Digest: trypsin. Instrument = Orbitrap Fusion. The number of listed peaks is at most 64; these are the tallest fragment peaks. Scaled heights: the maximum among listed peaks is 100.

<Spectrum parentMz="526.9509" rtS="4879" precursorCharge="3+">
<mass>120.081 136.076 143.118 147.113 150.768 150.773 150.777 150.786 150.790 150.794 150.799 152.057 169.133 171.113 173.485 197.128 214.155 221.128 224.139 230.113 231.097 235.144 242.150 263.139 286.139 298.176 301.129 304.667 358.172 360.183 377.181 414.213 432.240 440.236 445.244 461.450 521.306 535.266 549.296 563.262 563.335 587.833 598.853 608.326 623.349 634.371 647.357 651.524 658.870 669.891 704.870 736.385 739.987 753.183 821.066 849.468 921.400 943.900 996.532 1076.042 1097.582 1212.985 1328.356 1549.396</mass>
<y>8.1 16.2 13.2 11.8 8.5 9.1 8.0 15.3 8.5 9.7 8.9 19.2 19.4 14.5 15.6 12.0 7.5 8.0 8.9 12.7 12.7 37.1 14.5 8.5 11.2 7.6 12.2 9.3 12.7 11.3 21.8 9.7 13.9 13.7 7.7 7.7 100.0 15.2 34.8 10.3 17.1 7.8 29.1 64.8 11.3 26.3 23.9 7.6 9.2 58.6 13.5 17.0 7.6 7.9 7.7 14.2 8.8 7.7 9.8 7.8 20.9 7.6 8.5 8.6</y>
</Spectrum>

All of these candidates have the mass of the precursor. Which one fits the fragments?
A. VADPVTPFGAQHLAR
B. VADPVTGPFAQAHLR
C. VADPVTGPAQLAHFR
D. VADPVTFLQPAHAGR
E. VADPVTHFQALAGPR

D

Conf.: 0.99
Ions assigned: immonium F = 120.081, a2 = 143.118, b2 = 171.113, b3 = 286.139, int PVT = 298.176, y6++ = 304.667, y7-NH3++ = 360.183, y4 = 440.236, int PVTF = 445.244, y10++ = 549.296, y6 = 608.326, y12++ = 647.357, y13++ = 704.870, y7 = 736.385, y8 = 849.468, y9 = 996.532, y10 = 1097.582